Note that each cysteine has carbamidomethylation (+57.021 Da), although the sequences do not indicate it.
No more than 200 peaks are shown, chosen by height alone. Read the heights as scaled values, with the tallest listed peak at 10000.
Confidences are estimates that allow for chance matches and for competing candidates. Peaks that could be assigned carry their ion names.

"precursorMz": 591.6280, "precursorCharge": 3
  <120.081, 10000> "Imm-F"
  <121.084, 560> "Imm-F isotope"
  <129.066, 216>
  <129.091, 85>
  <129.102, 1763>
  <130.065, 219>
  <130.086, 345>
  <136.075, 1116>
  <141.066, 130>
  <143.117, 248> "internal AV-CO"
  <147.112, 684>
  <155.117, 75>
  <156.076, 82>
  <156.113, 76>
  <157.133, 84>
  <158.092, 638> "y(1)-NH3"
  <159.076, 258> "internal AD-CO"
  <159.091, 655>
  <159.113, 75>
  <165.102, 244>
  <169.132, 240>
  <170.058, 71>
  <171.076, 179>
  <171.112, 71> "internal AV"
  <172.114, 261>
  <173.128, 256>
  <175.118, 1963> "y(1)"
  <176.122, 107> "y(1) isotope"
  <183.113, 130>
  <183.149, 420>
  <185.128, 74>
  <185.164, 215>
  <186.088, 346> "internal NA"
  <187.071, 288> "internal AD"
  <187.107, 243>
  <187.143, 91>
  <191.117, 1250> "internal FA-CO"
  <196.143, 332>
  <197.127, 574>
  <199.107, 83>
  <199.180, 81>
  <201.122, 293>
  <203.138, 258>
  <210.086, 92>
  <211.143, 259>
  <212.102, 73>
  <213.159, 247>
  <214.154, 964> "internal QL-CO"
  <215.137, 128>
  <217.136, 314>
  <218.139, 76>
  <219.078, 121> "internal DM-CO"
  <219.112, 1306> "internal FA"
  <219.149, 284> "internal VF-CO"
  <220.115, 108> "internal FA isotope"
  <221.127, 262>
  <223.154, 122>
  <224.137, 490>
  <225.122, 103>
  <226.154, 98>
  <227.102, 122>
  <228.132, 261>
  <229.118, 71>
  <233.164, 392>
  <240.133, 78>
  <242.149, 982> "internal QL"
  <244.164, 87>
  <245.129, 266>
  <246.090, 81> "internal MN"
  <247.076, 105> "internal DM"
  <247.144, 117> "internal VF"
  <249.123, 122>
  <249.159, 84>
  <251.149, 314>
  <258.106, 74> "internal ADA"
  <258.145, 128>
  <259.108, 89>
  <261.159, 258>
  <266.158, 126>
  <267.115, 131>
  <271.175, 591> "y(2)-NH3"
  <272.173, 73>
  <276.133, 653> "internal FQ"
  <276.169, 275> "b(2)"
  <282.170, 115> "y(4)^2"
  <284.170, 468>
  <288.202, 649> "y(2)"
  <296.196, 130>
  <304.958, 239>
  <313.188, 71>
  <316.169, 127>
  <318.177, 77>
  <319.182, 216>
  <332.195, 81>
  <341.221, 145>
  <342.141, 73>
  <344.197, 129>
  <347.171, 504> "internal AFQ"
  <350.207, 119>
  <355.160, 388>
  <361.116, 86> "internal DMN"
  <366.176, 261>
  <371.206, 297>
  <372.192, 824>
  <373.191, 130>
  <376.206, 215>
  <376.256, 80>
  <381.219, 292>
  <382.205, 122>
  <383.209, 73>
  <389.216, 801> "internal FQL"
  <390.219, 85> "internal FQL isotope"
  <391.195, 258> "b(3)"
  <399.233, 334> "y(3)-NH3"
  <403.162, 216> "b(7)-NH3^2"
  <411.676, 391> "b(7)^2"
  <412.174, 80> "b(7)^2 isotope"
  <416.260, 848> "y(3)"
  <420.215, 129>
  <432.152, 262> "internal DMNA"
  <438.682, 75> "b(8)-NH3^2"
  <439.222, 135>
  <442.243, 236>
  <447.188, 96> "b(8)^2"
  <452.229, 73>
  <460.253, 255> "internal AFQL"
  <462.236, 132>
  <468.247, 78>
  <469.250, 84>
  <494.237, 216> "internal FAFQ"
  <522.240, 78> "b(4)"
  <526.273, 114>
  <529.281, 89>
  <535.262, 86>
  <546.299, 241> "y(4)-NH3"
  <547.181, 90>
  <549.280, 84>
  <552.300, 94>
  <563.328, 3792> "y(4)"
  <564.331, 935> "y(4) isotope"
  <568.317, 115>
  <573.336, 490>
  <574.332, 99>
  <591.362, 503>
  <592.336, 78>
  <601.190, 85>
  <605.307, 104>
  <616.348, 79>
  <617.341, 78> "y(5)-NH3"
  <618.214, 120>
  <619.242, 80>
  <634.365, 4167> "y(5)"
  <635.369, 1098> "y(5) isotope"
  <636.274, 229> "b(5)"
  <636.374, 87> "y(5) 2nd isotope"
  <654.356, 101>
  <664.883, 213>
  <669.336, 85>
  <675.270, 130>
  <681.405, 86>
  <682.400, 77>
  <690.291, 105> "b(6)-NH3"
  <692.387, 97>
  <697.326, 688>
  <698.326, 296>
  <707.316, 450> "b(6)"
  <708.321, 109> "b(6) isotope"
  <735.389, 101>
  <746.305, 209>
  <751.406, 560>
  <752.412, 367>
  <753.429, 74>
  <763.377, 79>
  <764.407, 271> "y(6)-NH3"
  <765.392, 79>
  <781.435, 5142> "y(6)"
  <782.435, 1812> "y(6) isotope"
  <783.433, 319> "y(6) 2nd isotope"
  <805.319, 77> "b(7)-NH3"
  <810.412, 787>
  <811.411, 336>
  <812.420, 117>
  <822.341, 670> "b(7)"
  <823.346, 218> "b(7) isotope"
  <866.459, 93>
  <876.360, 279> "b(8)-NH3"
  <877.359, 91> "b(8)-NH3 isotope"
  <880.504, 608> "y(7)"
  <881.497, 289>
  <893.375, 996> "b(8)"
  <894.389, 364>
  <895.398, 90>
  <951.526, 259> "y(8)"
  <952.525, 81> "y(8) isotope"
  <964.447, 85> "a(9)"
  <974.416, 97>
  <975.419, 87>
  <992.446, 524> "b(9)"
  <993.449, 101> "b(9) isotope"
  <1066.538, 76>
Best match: FKDMNADAVFAFQLR (secure)
Precursor mass error: -5.3 ppm | Order not shown by the fragments: F1-K2

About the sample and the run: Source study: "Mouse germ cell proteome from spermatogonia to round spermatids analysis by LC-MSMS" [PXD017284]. The sample analysed here came from Mus musculus. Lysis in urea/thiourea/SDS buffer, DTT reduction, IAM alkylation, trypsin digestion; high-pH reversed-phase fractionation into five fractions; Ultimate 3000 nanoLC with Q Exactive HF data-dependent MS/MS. The sample: material: male germ cells; fraction: fraction 5. The proteins were cleaved with trypsin. Recorded with HCD fragmentation (instrument: Q Exactive HF).